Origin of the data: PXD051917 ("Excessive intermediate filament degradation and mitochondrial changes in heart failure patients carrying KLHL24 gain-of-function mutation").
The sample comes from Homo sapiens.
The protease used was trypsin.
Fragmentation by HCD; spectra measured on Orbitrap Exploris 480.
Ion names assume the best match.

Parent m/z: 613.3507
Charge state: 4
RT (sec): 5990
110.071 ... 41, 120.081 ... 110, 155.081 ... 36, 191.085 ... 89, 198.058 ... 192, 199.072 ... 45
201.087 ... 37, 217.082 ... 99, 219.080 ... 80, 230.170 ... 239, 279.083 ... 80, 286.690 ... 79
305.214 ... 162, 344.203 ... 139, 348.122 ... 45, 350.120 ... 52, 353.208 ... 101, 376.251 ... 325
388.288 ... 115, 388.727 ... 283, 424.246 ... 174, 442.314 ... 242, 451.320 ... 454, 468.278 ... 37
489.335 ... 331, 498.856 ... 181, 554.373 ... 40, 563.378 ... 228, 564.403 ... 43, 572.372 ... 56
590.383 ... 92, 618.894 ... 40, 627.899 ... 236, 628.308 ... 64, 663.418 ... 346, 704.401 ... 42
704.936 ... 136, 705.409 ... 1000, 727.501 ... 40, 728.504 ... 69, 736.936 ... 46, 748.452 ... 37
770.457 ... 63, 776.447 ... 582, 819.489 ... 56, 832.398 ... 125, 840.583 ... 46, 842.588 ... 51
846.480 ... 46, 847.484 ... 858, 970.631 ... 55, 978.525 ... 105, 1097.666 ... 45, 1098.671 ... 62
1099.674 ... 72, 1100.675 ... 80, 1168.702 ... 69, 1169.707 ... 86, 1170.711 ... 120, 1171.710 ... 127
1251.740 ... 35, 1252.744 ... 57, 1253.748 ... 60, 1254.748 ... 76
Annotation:
y1 +K[+304.2071]: 451.320
y2^2 +K[+304.2071]: 442.314
y3^2 +L: 498.856
y4^2 +E: 563.378
y5^2 +E: 627.899
y6^2 +A: 663.418
y7^2 +M[+15.9949]: 736.936
b1 +[+304.2071]-A: 376.251
b2 +I: 489.335
b3 +T: 590.383
b4 +D: 705.409
b5 +A: 776.447
b6 +A: 847.484
b7 +M: 978.525
y4-H2O^2: 554.373
y5-H2O^2: 618.894
y7-CH4SO^2: 704.936
b3-H2O: 572.372
a5: 748.452
a6: 819.489
internal M[+15.9949]A-CO: 191.085
internal TD-H2O: 199.072
internal AE: 201.087
internal TD: 217.082
internal M[+15.9949]A: 219.080
internal MM[+15.9949]: 279.083
internal M[+15.9949]AE: 348.122
internal AMM[+15.9949]: 350.120
cleaved tag: 305.214
First choice: [+304.2071]-AITDAAMM[+15.9949]AEELK[+304.2071]K[+304.2071]
Assignment confidence: very strong, 99%
Other contenders: none
Mods: a TMTpro tag on the N-terminus, oxidation on M8, a TMTpro tag on K13 and a TMTpro tag on K14
Calculated monoisotopic mass: 2449.3742 Da
Mass error: -0.2 ppm
Share of listed intensity explained: 66%
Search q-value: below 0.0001
Neutral mass: 2449.374 Da